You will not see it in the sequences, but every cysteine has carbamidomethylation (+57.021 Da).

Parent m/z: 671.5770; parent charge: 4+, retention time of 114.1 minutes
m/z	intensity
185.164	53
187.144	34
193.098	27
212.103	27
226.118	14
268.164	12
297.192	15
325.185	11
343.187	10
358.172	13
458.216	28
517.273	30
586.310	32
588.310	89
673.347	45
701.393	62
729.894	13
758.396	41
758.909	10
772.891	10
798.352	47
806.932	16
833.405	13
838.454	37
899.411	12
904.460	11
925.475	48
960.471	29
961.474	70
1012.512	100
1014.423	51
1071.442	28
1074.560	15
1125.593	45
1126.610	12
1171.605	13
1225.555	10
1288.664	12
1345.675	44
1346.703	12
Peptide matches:
1. WRDPDQTDGPGLGYLSSHIANVER, probability 99%
Explained intensity: 67% | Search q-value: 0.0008 | Termini: one end was not made by the enzyme | Order not fixed by the main ion series: W1-R2, P4-Q6, N21-R24
Annotated peaks: 212.103 = int. GPG, 268.164 = int. PGL, 325.185 = int. GPGL, 343.187 = b2, 458.216 = b3, 517.273 = y4, 588.310 = y5, 673.347 = y12²⁺, 701.393 = y6, 729.894 = y13²⁺, 758.396 = y14²⁺, 798.352 = b6, 806.932 = y15²⁺, 838.454 = y7, 899.411 = b7, 925.475 = y8, 1012.512 = y9, 1014.423 = b8, 1071.442 = b9, 1125.593 = y10, 1288.664 = y11, 1345.675 = y12

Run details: The proteins had been digested by trypsin. The instrument in this experiment was Q Exactive Plus.